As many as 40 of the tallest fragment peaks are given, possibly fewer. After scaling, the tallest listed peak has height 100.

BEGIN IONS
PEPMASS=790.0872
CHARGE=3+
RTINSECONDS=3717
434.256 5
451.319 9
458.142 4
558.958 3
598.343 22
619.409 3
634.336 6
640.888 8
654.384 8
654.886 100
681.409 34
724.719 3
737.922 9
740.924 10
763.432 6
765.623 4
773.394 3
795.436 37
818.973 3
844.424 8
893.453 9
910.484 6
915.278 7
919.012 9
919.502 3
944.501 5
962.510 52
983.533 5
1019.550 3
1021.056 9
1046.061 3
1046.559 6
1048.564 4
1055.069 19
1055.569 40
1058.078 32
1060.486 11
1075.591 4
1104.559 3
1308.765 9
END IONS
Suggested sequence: (+304.21)-EAEEK(+304.21)LPS(+79.97)DTEK(+304.21) (confidence 99%)
Mods: a TMTpro tag on the N-terminus, a TMTpro tag on K5, phosphorylation on S8 and a TMTpro tag on K12
Molecular formula: C81[13C]21H170N17[15N]6O37P
Theoretical neutral mass: 2367.2392 Da
Precursor error: +0.2 ppm
Explained intensity: 62%
Bond coverage: 6 of 11
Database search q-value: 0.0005
From protein: Reticulon-4 (Rtn4, Q99P72)
Protein positions: 946-957
Protein's organism: Mus musculus
Precursor neutral mass: 2367.240 Da
Order taken from the database: A2-E3, E4-K5, P7-D9, T10-E11
Assignments: b1 at 434.256 | y1 at 451.319 | b5²⁺ at 598.343 | b3 at 634.336 | b6²⁺ at 654.886 | y3 at 681.409 | b8-H3PO4²⁺ at 737.922 | b9-H3PO4²⁺ at 795.436 | y9-H3PO4²⁺ at 818.973 | b9²⁺ at 844.424 | b11-H3PO4²⁺ at 910.484 | y11-H3PO4²⁺ at 919.012 | y6-H3PO4 at 962.510 | y6 at 1060.486 | y7-H3PO4 at 1075.591 | b6 at 1308.765

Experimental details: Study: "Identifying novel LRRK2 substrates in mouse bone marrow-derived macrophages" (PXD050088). The sample derives from Mus musculus. Sample details: material: bone marrow-derived macrophages. Peptides were produced with trypsin as the protease. Which instrument and fragmentation? Orbitrap Eclipse and CID.